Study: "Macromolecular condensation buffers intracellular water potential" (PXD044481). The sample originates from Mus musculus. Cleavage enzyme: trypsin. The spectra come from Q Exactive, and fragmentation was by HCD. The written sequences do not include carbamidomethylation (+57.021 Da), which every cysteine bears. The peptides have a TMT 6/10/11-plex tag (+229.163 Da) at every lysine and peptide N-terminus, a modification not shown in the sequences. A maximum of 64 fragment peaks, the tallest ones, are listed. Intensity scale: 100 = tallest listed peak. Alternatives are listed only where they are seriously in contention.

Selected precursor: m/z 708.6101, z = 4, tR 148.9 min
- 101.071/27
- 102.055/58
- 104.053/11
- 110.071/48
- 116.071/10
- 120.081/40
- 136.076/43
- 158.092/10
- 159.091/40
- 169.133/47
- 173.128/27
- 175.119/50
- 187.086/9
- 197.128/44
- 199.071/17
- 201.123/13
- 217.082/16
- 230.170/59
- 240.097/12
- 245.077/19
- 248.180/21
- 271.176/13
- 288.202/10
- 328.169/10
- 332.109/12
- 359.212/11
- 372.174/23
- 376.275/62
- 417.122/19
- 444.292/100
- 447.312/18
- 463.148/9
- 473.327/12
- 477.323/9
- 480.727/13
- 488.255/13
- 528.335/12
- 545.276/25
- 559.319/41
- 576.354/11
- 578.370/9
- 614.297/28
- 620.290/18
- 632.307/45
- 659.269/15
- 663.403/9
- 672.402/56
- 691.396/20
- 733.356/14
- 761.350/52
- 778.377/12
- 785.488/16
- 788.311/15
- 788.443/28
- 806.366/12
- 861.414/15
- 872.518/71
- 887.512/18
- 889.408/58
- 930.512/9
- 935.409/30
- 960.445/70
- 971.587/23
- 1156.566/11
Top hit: EEGSEQAPVMSEDELVSIIDGVLR
Est. probability: 99%
Not ruled out: nothing close
Mods: only the fixed ones; Monoisotopic mass: 2830.4109 Da; Matched intensity: 66%; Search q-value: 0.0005; Protein: Multiple coagulation factor deficiency protein 2 homolog (Mcfd2, Q8K5B2); Position in protein: 102-125; Stretches of unproven order: P8-V9, M10-L15, G21-V22
Fragment ions: 444.292 is y4+, 872.518 is y8+, 960.445 is b7+, 230.170 is whole tag, 889.408 is b6+, 102.055 is imm. E, 672.402 is y6+, 761.350 is b5+, 175.119 is y1+, 169.133 is int(PV-CO), 632.307 is b4+, 197.128 is int(PV), 559.319 is y5+, 614.297 is b4-H2O+, 101.071 is imm. Q, 173.128 is int(SI-CO), 545.276 is b3+, 971.587 is y9+, 245.077 is int(ED), 199.071 is int(SE-H2O), 217.082 is int(SE), 785.488 is y7+, 861.414 is a6+, 659.269 is int(PVMSED), 733.356 is a5+, 201.123 is int(SI), 271.176 is y2-NH3+, 488.255 is b2+, 332.109 is int(SED), 1156.566 is b9+, 104.053 is imm. M, 359.212 is b1+, 328.169 is int(PVM), 158.092 is y1-NH3+, 288.202 is y2+, 463.148 is int(MSED)